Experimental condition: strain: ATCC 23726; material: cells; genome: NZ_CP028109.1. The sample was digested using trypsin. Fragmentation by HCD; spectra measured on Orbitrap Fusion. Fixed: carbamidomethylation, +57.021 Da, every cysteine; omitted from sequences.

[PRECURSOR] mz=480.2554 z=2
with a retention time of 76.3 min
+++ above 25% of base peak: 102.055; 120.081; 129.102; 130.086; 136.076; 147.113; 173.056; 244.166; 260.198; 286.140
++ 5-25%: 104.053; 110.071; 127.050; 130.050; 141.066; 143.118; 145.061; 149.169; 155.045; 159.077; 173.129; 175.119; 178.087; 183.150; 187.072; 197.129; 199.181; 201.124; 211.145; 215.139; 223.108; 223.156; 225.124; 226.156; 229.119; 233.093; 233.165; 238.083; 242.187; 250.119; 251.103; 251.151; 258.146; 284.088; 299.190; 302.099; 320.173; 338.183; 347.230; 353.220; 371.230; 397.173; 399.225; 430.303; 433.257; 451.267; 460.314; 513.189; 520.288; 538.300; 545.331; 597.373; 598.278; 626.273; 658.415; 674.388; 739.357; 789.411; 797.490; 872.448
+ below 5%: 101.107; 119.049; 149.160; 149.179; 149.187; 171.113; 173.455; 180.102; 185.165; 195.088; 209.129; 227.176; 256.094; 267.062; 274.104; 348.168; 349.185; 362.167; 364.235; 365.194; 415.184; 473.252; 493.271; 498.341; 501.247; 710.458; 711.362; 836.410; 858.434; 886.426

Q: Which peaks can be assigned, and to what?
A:
* 147.11 = y1
* 260.20 = y2
* 430.30 = y4
* 545.33 = y5
* 658.42 = y6
* 173.06 = b2
* 302.10 = b3
* 415.18 = b4
* 129.10 = y1-H2O
* 130.09 = y1-NH3
* 242.19 = y2-H2O
* 155.05 = b2-H2O
* 284.09 = b3-H2O
* 397.17 = b4-H2O
* 145.06 = a2
* 274.10 = a3
* 286.14 = int LDG
* 399.23 = int LDGL
* 101.11 = imm. K
* 102.06 = imm. E

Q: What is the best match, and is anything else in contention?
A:
  DGELDGLIK (confident)